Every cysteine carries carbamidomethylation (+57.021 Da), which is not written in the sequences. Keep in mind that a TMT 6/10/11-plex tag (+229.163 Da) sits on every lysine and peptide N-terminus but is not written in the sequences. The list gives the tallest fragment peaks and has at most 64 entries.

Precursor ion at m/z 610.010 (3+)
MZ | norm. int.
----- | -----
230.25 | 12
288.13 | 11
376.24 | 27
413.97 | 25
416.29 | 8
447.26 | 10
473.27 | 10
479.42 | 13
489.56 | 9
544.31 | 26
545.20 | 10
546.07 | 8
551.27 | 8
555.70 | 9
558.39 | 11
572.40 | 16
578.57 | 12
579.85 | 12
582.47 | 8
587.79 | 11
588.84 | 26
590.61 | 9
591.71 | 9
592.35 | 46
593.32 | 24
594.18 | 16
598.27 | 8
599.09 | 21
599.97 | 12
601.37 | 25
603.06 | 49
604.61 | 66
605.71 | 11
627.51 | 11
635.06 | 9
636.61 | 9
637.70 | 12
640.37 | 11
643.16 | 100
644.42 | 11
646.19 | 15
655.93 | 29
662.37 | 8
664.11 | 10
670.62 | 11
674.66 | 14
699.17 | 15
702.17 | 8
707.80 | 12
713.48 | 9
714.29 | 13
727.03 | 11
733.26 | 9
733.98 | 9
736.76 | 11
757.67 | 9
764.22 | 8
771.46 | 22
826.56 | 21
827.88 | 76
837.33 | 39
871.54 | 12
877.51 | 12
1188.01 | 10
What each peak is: 288.13 (y2) | 416.29 (y3) | 544.31 (y4) | 871.54 (y7) | 558.39 (y9++) | 713.48 (b4) | 826.56 (b5) | 479.42 (b6++) | 827.88 (b12++) | 572.40 (a3) | 643.16 (b9++ or y5) | 545.20 (y4 M+1)
Possible identities:
#1 LPCILMNNVQQLR, near certain
Intensity explained: 28%
Bond coverage: 7 of 12
Source protein: Protein unc-13 homolog B (UNC13B, O14795)
Position in protein: 1169-1181
Precursor neutral mass: 1827.008 Da
Stretches of unproven order: L1-I4, N7-V9

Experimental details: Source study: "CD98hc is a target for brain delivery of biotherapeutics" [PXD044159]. The sample was obtained from Homo sapiens. Peptides were generated by digestion with trypsin. MS2 spectra: CID, acquired on Orbitrap Fusion. Fragments were measured at unit resolution, so match them within 0.5 m/z.